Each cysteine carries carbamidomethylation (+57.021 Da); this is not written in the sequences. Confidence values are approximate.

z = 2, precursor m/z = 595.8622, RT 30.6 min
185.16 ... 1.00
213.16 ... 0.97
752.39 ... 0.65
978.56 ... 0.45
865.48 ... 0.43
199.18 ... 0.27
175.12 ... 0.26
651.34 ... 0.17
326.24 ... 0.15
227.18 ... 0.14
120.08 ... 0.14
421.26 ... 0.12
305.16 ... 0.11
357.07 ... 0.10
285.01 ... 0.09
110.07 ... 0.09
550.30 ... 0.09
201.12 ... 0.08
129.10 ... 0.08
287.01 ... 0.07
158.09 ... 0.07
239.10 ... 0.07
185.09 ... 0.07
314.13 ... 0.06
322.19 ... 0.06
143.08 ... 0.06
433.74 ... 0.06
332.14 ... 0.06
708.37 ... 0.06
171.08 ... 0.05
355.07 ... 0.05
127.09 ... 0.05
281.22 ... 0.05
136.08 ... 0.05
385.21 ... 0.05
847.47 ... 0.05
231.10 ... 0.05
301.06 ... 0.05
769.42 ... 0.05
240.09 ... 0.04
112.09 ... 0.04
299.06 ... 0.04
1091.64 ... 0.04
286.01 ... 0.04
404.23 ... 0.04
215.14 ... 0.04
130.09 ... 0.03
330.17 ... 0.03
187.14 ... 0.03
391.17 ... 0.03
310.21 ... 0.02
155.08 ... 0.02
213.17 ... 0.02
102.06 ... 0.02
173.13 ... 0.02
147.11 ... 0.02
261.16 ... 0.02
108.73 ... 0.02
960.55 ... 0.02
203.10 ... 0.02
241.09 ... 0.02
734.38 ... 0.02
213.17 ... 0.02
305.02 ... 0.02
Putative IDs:
* VLLLTTEVFR | high, 99%
Formula: C56H95N13O15
Precursor error: +2.3 ppm
Bond coverage: 9 of 9
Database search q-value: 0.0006
Species: Homo sapiens
Measured neutral mass: 1189.710 Da
Residues whose order the peaks leave open: none
Fragment ions: 102.06 = imm(E), 112.09 = imm(R-17), 120.08 = imm(F), 158.09 = y1-17, 175.12 = y1, 185.09 = internal-TT-18, 185.16 = a2, 187.14 = internal-LT-28, 199.18 = internal-LL-28, 203.10 = internal-TT, 213.16 = b2, 215.14 = internal-LT, 227.18 = internal-LL, 231.10 = internal-TE, 305.16 = y2-17, 314.13 = internal-TTE-18, 322.19 = y2, 326.24 = b3, 330.17 = internal-TEV, 332.14 = internal-TTE, 404.23 = y3-17, 421.26 = y3, 550.30 = y4, 651.34 = y5, 734.38 = y6-18, 752.39 = y6, 847.47 = y7-18, 865.48 = y7, 960.55 = y8-18, 978.56 = y8, 1091.64 = y9

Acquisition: Taxonomy: Homo sapiens. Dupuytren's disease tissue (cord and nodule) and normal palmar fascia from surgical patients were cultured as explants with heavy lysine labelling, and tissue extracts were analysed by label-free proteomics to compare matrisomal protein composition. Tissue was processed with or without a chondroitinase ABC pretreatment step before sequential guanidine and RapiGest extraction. The sample: material: normal palmar fascia explant tissue; clinical group: normal (carpal tunnel surgery control). Digestion was done with trypsin. The experiment used Q Exactive as its mass spectrometer.